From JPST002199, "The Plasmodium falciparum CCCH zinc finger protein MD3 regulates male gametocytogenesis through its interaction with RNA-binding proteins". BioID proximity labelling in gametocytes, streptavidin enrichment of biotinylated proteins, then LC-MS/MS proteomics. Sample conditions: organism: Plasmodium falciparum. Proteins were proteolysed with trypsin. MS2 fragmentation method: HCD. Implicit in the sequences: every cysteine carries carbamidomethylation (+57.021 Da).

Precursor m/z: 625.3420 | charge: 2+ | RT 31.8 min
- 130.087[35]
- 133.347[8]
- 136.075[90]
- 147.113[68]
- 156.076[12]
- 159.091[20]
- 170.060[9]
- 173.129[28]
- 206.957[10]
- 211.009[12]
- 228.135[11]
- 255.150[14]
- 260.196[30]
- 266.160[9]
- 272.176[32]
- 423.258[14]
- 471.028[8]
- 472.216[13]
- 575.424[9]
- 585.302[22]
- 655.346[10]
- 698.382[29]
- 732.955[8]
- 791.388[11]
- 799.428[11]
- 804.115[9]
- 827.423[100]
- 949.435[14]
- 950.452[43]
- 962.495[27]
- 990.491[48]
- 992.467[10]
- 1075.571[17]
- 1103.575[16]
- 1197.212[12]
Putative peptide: ERADLIEYLK, 0.98
Monoisotopic mass: 1248.6714 Da | Error: -1.6 ppm | Share of listed intensity explained: 64% | Neutral mass: 1248.669 Da | Stretches of unproven order: E1-D4
Ion assignments: b7 at 827.423, imm(Y) at 136.075, y1 at 147.113, b8 at 990.491, y1-NH3 at 130.087, y2 at 260.196, b6 at 698.382, a8 at 962.495, b5 at 585.302, a9 at 1075.571, b9 at 1103.575, y3 at 423.258, b4 at 472.216, a7 at 799.428